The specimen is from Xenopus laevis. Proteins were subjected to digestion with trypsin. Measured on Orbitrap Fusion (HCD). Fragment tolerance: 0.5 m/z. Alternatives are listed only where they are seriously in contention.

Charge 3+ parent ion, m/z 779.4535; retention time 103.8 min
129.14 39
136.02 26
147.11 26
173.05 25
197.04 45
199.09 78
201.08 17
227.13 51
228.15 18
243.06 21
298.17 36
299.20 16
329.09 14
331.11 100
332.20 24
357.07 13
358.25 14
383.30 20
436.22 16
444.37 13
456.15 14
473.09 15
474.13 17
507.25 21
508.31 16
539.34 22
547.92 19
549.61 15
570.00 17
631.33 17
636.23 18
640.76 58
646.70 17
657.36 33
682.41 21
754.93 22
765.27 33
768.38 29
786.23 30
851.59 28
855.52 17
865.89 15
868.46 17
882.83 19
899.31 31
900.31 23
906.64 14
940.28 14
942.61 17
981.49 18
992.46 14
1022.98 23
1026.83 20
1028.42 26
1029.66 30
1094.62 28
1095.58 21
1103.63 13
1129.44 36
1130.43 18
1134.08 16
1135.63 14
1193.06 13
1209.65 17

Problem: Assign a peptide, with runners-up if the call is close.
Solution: ILAIQKELANITELEVNIPSK
Match confidence: 99%

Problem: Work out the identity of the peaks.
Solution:
y1	147.11
y3	331.11
y4	444.37
y6	657.36
y9	1028.42
y10	1129.44
b2	227.13
b3	298.17
b5	539.34
b10	1094.62
b10++	547.92
y1-H2O	129.14
y7-H2O	768.38
a2	199.09
a4	383.30
y16++ or y8	899.31
y10 isotope	1130.43